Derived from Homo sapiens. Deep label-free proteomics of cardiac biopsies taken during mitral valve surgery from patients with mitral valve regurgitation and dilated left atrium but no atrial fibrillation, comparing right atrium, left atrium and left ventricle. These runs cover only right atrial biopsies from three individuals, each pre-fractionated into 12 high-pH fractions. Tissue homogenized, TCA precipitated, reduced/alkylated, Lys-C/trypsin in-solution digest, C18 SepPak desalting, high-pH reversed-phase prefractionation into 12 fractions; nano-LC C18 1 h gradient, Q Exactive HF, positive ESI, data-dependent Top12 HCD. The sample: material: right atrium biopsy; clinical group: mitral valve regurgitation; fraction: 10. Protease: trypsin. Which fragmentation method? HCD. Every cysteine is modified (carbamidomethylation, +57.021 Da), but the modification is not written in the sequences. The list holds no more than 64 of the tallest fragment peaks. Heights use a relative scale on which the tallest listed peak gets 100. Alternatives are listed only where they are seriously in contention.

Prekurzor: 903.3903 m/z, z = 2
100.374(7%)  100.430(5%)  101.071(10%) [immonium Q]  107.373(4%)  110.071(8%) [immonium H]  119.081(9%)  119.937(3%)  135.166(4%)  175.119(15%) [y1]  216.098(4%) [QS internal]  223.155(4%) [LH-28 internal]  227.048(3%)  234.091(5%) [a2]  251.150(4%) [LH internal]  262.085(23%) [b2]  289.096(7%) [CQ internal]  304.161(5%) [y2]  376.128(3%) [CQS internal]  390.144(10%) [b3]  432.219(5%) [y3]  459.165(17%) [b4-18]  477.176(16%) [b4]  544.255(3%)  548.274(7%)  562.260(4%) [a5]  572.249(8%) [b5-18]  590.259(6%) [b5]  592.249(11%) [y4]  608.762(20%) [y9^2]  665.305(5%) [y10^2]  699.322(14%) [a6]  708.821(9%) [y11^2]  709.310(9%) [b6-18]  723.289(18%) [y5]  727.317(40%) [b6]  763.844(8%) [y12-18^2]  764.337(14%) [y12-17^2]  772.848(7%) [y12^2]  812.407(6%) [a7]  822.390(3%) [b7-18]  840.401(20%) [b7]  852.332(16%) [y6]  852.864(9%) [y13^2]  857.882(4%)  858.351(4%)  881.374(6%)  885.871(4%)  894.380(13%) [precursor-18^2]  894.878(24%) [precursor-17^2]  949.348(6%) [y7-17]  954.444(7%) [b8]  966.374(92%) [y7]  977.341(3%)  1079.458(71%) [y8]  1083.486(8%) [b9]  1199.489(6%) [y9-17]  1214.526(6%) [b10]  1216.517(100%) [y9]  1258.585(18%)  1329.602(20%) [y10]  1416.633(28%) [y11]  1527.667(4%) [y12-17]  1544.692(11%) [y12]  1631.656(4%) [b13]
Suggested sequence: TCQSLHINEMCQER (prob. 99%)
Modifications: only the fixed ones | Chemical formula: C70H116N24O26S3 | Monoisotopic mass: 1804.7655 Da | Cleavages seen: 13 of 13 | Residues whose order the peaks leave open: none